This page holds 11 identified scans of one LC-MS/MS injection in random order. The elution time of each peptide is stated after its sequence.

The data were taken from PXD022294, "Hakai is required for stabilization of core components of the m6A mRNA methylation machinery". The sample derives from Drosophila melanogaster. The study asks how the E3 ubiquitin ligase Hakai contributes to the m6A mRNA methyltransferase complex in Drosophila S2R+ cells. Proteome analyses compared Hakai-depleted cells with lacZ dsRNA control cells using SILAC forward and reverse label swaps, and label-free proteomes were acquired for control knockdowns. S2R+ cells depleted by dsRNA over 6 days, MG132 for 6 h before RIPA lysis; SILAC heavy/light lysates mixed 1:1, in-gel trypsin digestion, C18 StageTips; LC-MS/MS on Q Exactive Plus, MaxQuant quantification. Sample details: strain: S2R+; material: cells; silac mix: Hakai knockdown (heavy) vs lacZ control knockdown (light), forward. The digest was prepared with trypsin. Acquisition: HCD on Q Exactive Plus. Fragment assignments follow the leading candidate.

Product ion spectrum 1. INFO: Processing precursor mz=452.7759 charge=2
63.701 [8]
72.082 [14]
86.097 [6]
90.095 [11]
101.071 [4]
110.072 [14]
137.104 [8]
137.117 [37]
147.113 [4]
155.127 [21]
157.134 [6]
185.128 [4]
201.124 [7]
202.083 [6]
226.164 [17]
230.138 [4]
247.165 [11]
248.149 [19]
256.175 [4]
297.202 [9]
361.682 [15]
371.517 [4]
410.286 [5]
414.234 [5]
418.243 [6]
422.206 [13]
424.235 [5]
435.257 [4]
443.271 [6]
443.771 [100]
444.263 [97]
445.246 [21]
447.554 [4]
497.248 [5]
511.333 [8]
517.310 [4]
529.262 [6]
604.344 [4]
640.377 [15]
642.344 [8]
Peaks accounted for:
m/z 155.13: y1 +K[+8.0142]
m/z 226.16: y2 +A
m/z 297.20: y3 +A
m/z 410.29: y4 +I
m/z 511.33: y5 +T
m/z 640.38: y6 +E
m/z 137.12: y1-H2O
m/z 247.17: b2-H2O
m/z 248.15: b2-NH3
m/z 101.07: a1
m/z 443.77: parent-H2O^2
m/z 444.26: parent-NH3^2
m/z 157.13: int IA-CO
m/z 185.13: int IA
m/z 86.10: immonium L/I
Call: QK[+8.0142]ETIAAK[+8.0142]
P(correct): 0.99
Recorded at 9.0 min

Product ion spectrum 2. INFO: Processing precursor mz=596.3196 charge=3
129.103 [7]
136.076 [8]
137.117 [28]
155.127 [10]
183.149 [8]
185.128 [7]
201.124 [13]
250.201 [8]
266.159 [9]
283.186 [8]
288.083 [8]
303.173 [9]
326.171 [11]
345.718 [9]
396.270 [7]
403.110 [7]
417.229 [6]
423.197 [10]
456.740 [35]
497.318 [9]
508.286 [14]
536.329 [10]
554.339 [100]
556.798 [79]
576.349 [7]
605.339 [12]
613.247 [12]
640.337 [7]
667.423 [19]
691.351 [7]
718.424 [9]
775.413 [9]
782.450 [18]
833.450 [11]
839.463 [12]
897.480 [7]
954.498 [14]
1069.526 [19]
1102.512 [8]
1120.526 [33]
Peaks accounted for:
m/z 155.13: y1 +K[+8.0142]
m/z 283.19: y2 +Q
m/z 396.27: y3 +L
m/z 497.32: y4 +T
m/z 554.34: y5 +G
m/z 667.42: y6 +I
m/z 782.45: y7 +D
m/z 897.48: y8 +D
m/z 954.50: y9 +G
m/z 1069.53: y10 +D
m/z 640.34: y12^2 +PL
m/z 250.20: b2 +IK[+8.0142]
m/z 508.29: b4 +EE
m/z 605.34: b5 +P
m/z 303.17: b5^2
m/z 718.42: b6 +L
m/z 833.45: b7 +D
m/z 417.23: b7^2
m/z 1120.53: b10 +GDD
m/z 137.12: y1-H2O
m/z 266.16: y2-NH3
m/z 536.33: y5-H2O
m/z 1102.51: b10-H2O
m/z 288.08: int DGD
m/z 326.17: int PLD
m/z 403.11: int DGDD
m/z 613.25: int PLDGDD
Call: IK[+8.0142]EEPLDGDDIGTLQK[+8.0142]
P(correct): 0.99
Recorded at 71.0 min

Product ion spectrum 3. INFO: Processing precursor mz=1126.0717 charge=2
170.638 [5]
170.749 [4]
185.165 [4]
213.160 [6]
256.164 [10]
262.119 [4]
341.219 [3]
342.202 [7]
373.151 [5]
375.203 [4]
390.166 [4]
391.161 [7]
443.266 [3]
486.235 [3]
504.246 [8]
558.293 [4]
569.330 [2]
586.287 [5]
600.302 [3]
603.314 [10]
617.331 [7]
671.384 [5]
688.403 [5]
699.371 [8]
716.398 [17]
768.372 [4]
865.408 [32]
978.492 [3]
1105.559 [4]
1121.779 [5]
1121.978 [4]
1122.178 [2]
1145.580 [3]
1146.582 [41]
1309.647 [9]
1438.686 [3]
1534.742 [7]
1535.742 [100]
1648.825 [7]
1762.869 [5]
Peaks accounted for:
m/z 256.16: y2 +AR[+10.0083]
m/z 865.41: y7
m/z 978.49: y8 +L
m/z 1146.58: y10 +PA
m/z 1309.65: y11 +Y
m/z 1438.69: y12 +E
m/z 1535.74: y13 +P
m/z 768.37: y13^2
m/z 1648.83: y14 +L
m/z 1762.87: y15 +N
m/z 213.16: b2 +LV
m/z 342.20: b3 +E
m/z 603.31: b5 +FN
m/z 716.40: b6 +L
m/z 1105.56: b9 +PEY
m/z 586.29: b5-NH3
m/z 699.37: b6-NH3
m/z 185.17: a2
m/z 688.40: a6
m/z 262.12: int FN
m/z 373.15: int EFN-H2O
m/z 375.20: int FNL
m/z 390.17: int PEY
m/z 391.16: int EFN
m/z 504.25: int EFNL
Call: LVEFNLPEYPALPSFYDAR[+10.0083]
P(correct): 0.99
Recorded at 151.8 min

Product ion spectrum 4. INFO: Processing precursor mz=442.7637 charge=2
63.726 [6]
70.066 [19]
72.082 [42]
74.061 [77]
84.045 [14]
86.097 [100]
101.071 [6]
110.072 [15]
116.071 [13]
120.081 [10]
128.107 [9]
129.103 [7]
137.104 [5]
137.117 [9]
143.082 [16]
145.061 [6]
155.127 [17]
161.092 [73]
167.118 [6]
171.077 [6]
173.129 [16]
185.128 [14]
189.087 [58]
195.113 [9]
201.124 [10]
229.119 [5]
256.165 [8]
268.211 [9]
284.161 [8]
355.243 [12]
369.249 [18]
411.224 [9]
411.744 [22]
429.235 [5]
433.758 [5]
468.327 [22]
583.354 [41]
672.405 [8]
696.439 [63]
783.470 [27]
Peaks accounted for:
m/z 155.13: y1 +K[+8.0142]
m/z 268.21: y2 +I
m/z 355.24: y3 +S
m/z 468.33: y4 +L
m/z 583.35: y5 +D
m/z 696.44: y6 +L
m/z 783.47: y7 +S
m/z 189.09: b2 +TS
m/z 137.12: y1-H2O
m/z 171.08: b2-H2O
m/z 284.16: b3-H2O
m/z 74.06: a1
m/z 161.09: a2
m/z 433.76: parent-H2O^2
m/z 173.13: int SL-CO
m/z 201.12: int SL
m/z 229.12: int LD
m/z 429.24: int SLDL
m/z 86.10: immonium L/I
Call: TSLDLSIK[+8.0142]
P(correct): 0.99
Recorded at 69.5 min

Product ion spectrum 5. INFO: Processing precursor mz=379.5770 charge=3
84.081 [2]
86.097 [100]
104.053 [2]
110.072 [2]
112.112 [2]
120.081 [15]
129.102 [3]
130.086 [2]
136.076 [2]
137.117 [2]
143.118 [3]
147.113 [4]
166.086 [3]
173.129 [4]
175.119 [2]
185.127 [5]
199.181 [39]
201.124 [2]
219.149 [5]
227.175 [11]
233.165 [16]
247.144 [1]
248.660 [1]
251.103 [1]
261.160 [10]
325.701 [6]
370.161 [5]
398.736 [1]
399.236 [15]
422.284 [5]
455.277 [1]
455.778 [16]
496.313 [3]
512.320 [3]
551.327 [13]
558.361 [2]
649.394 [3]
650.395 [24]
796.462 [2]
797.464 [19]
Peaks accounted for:
m/z 185.13: y1 +R[+10.0083]
m/z 422.28: y3 +TK[+8.0142]
m/z 551.33: y4 +E
m/z 650.40: y5 +V
m/z 325.70: y5^2
m/z 797.46: y6 +F
m/z 399.24: y6^2
m/z 455.78: y7^2 +I
m/z 512.32: y8^2 +I
m/z 227.18: b2 +II
m/z 199.18: a2
m/z 219.15: int FV-CO
m/z 233.17: int IF-CO
m/z 247.14: int FV
m/z 261.16: int IF
m/z 86.10: immonium L/I
m/z 120.08: immonium F
Call: IIIFVETK[+8.0142]R[+10.0083]
P(correct): 0.99
Recorded at 69.8 min

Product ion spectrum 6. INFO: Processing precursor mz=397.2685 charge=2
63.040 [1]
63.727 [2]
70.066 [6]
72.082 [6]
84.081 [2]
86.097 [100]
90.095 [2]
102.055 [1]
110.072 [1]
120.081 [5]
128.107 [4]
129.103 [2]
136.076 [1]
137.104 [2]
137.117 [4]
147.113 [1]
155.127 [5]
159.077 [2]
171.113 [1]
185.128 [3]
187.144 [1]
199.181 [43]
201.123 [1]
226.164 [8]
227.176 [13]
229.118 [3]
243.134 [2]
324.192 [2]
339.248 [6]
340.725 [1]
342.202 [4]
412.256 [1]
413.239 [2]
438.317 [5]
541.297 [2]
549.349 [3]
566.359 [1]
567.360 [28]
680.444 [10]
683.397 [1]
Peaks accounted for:
m/z 155.13: y1 +K[+8.0142]
m/z 226.16: y2 +A
m/z 339.25: y3 +L
m/z 438.32: y4 +V
m/z 567.36: y5 +E
m/z 680.44: y6 +L
m/z 340.73: y6^2
m/z 227.18: b2 +LL
m/z 137.12: y1-H2O
m/z 549.35: y5-H2O
m/z 199.18: a2
m/z 185.13: int LA
m/z 201.12: int EV-CO
m/z 229.12: int EV
m/z 243.13: int LE
m/z 324.19: int LEV-H2O
m/z 342.20: int LEV
m/z 413.24: int EVLA
m/z 72.08: immonium V
m/z 86.10: immonium L/I
m/z 102.06: immonium E
Call: LLEVLAK[+8.0142]
P(correct): 0.99
Recorded at 68.9 min

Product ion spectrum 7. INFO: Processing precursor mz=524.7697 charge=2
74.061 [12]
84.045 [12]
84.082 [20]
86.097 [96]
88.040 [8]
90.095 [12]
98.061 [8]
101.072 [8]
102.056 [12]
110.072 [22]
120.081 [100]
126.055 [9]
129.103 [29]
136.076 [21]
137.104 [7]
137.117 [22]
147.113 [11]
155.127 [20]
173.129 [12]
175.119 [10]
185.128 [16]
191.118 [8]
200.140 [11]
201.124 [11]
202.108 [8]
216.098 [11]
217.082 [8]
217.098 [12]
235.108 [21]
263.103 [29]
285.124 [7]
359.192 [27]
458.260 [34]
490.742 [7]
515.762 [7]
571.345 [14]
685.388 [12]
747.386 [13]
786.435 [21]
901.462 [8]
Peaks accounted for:
m/z 185.13: y1 +R[+10.0083]
m/z 359.19: y3 +SS
m/z 458.26: y4 +V
m/z 571.35: y5 +L
m/z 685.39: y6 +N
m/z 786.44: y7 +T
m/z 901.46: y8 +D
m/z 263.10: b2 +FD
m/z 235.11: a2
m/z 515.76: parent-H2O^2
m/z 216.10: int TN
m/z 217.08: int DT
m/z 74.06: immonium T
m/z 86.10: immonium L/I
m/z 88.04: immonium D
m/z 120.08: immonium F
Call: FDTNLVSSR[+10.0083]
P(correct): 0.99
Recorded at 59.8 min

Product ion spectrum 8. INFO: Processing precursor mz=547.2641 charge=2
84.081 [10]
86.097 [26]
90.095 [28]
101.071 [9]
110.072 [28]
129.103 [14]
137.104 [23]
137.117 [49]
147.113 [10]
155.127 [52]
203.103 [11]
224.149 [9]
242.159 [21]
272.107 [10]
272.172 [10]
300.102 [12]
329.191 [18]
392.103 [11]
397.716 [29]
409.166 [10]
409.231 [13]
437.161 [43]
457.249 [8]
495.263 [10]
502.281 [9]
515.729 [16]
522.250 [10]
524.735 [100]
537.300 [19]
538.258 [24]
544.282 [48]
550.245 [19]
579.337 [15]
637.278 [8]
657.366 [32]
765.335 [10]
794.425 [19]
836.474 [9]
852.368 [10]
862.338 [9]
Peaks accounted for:
m/z 155.13: y1 +K[+8.0142]
m/z 242.16: y2 +S
m/z 329.19: y3 +S
m/z 457.25: y4 +Q
m/z 544.28: y5 +S
m/z 657.37: y6 +L
m/z 794.43: y7 +H
m/z 397.72: y7^2
m/z 300.10: b2 +C[+125.0477]A
m/z 437.16: b3 +H
m/z 550.25: b4 +L
m/z 637.28: b5 +S
m/z 765.34: b6 +Q
m/z 852.37: b7 +S
m/z 137.12: y1-H2O
m/z 224.15: y2-H2O
m/z 272.11: a2
m/z 409.17: a3
m/z 522.25: a4
m/z 538.26: parent-H2O^2
m/z 86.10: immonium L/I
m/z 101.07: immonium Q
m/z 110.07: immonium H
Call: C[+125.0477]AHLSQSSK[+8.0142]
P(correct): 0.99
Recorded at 28.7 min

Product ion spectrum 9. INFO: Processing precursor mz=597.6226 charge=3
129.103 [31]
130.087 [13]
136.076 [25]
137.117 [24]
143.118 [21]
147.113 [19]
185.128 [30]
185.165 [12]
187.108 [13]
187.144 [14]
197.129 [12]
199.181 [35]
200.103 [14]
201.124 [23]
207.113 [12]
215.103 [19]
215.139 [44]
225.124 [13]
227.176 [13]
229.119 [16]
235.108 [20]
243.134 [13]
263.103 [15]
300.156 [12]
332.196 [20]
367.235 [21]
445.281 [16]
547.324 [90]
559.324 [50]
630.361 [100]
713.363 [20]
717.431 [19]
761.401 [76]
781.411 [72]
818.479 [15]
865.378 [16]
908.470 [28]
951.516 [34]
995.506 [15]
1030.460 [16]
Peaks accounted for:
m/z 185.13: y1 +R[+10.0083]
m/z 332.20: y2 +F
m/z 445.28: y3 +I
m/z 559.32: y4 +N
m/z 630.36: y5 +A
m/z 761.40: y6 +M
m/z 908.47: y7 +F
m/z 995.51: y8 +S
m/z 1030.46: b9
m/z 865.38: b8-H2O
Call: EK[+8.0142]ASENESFMANIFR[+10.0083]
P(correct): 0.99
Recorded at 102.8 min

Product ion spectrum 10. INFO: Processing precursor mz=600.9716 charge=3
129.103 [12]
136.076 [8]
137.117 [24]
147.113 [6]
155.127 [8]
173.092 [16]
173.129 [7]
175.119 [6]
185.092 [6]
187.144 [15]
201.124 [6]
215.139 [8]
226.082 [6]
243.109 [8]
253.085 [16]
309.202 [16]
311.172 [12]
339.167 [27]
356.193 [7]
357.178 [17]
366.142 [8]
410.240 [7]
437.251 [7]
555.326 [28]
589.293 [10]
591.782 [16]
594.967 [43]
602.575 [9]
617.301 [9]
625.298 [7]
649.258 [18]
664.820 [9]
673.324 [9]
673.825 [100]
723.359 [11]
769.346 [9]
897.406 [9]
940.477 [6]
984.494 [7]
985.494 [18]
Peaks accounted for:
m/z 155.13: y1 +K[+8.0142]
m/z 309.20: y3 +GP
m/z 769.35: y7
m/z 897.41: y8 +Q
m/z 625.30: y11^2 +SEK[+8.0142]
m/z 673.83: y12^2 +P
m/z 723.36: y13^2 +V
m/z 243.11: b2 +QN
m/z 356.19: b3 +L
m/z 137.12: y1-H2O
m/z 664.82: y12-H2O^2
m/z 226.08: b2-NH3
m/z 339.17: b3-NH3
m/z 437.25: b4-H2O
m/z 594.97: parent-H2O^3
m/z 185.09: int PS
Call: QNLVPSEK[+8.0142]QESEDGPK[+8.0142]
P(correct): 0.99
Recorded at 36.4 min

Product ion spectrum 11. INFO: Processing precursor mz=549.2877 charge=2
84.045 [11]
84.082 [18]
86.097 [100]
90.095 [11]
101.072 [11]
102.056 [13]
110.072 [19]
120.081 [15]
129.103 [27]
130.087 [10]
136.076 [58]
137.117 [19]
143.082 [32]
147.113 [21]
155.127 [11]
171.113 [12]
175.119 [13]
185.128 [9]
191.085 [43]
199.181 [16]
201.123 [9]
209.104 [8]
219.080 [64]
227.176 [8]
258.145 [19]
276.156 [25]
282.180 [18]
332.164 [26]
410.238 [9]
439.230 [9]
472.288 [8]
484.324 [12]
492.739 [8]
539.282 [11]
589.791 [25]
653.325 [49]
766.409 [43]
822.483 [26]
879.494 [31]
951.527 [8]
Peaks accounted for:
m/z 185.13: y1 +R[+10.0083]
m/z 282.18: y2 +P
m/z 410.24: y3 +Q
m/z 539.28: y4 +E
m/z 653.33: y5 +N
m/z 766.41: y6 +L
m/z 879.49: y7 +L
m/z 219.08: b2 +SM
m/z 332.16: b3 +L
m/z 191.09: a2
m/z 199.18: int LL-CO
m/z 227.18: int LL
m/z 84.05: immonium E-H2O
m/z 86.10: immonium L/I
m/z 101.07: immonium Q
m/z 102.06: immonium E
Call: SMLLNEQPR[+10.0083]
P(correct): 0.99
Recorded at 52.6 min